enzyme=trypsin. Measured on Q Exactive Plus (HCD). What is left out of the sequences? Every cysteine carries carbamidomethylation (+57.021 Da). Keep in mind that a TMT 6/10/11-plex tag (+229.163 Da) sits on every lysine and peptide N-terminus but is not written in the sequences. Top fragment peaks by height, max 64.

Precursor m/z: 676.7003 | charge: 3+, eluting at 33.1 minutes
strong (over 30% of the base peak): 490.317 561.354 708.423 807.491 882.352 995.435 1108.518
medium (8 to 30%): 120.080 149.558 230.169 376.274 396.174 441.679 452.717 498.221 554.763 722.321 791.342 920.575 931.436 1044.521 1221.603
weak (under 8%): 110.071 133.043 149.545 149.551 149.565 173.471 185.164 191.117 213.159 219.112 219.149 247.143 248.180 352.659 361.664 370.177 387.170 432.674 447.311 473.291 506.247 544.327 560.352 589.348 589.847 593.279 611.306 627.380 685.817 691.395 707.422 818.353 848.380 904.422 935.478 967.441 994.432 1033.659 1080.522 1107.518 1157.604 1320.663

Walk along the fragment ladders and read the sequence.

With a charge of 3+, the precursor at m/z 676.7003 amounts to 2027.079 Da as a neutral molecule.

The y ions, taken from the C-terminus, build up from water plus a proton (19.018):
y1 376.274: +357.256 = K(+229.16)
y2 490.317: +114.043 = N
y3 561.354: +71.037 = A
y4 708.423: +147.069 = F
y5 807.491: +99.068 = V
y6 920.575: +113.084 = L/I
y7 1033.659: +113.084 = L/I
Delta mass, final y ion to intact peptide (MH+): 994.43 = residues not identified by this step

b ladder, read from the N-terminal end, beginning with a proton (1.007):
b2 506.247: +505.240 = a gap that fits E + M(+15.99), after taking off the terminal +229.16 (order open)
b3 593.279: +87.032 = S
b4 722.321: +129.042 = E
b5 882.352: +160.031 = C(+57.02)
b6 995.435: +113.083 = L/I
b7 1108.518: +113.083 = L/I
b8 1221.603: +113.085 = L/I
b9 1320.663: +99.060 = V

That gives <505.240>SECLLLVFANK; these steps do not settle the rest. I and L are not distinguished.

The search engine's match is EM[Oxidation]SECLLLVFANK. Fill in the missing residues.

[TMT6plex]-EM[Oxidation] weighs 505.241, for the gap of 505.240.
Peptide mass: 2027.084 Da (calculated).

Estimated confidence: 0.99
Fragment assignments:
- 120.080: imm F
- 133.043: imm C(cam)
- 185.164: internal-LV-CO
- 191.117: internal-FA-CO
- 213.159: internal-LV
- 219.112: internal-FA
- 219.149: internal-VF-CO
- 230.169: cleaved tag
- 247.143: internal-VF
- 376.274: y1
- 473.291: y2-NH3
- 490.317: y2
- 506.247: b2
- 544.327: y3-NH3
- 561.354: y3
- 593.279: b3
- 691.395: y4-NH3
- 708.423: y4
- 722.321: b4
- 807.491: y5
- 818.353: b5-CH4SO
- 882.352: b5
- 920.575: y6
- 931.436: b6-CH4SO
- 967.441: a6
- 995.435: b6
- 1033.659: y7
- 1044.521: b7-CH4SO
- 1080.522: a7
- 1108.518: b7
- 1157.604: b8-CH4SO
- 1221.603: b8
- 1320.663: b9